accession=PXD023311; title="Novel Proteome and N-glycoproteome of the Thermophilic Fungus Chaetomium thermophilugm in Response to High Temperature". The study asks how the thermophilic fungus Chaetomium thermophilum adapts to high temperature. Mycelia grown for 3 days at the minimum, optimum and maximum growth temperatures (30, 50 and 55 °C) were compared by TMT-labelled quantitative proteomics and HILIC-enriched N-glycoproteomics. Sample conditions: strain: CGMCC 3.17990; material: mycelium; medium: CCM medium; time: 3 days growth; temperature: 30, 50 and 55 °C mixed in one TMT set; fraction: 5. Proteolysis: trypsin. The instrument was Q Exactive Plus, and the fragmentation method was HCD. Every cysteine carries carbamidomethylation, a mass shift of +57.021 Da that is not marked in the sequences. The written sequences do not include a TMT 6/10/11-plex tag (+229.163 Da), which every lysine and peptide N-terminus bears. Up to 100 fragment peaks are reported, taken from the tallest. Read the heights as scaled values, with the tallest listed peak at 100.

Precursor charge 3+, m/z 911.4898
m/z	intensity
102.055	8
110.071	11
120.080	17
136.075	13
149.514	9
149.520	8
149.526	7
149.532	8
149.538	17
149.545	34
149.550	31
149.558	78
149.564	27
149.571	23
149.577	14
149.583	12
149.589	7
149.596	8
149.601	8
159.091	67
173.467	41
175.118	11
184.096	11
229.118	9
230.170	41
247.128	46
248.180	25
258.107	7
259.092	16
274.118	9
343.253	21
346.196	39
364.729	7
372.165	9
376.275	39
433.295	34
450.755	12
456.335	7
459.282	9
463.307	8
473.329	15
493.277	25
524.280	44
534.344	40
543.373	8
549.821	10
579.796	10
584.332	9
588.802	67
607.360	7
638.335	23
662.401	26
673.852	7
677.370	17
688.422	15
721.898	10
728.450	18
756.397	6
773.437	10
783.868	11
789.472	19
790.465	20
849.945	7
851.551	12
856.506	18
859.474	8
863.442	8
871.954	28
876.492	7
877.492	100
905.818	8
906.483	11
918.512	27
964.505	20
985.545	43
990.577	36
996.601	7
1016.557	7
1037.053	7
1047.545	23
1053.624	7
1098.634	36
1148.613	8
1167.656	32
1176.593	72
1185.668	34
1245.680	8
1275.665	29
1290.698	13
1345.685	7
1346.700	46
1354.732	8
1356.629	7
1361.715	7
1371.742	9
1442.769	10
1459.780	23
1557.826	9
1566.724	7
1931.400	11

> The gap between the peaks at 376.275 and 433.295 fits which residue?
Spacing 57.020 -> glycine (G), residue mass 57.021.

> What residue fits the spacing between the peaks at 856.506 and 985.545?
The residue mass of glutamate (E) is 129.043, which matches the gap of 129.039.

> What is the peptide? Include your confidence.
ILSGQQELSWANWISQQTGK
Match confidence: high
Close rivals: -

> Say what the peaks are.
877.492 -> y6, 159.091 -> immonium W, 985.545 -> b7, 230.170 -> intact tag, 534.344 -> y3, 376.275 -> y1, 990.577 -> y7, 1098.634 -> b8, 433.295 -> y2, 1185.668 -> b9, 1167.656 -> b9-18, 662.401 -> y4, 343.253 -> b1, 790.465 -> y5, 856.506 -> b6, 728.450 -> b5, 1290.698 -> y9, 1442.769 -> b11, 773.437 -> y5-17, 372.165 -> int WAN, 1371.742 -> b10, 543.373 -> b3, 859.474 -> y6-18, 102.055 -> immonium E, 905.818 -> parent-17^3, 456.335 -> b2

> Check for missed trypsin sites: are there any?
Missed cleavages: none.

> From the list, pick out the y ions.
y1, y2, y3, y4, y5, y6, y7 and y9.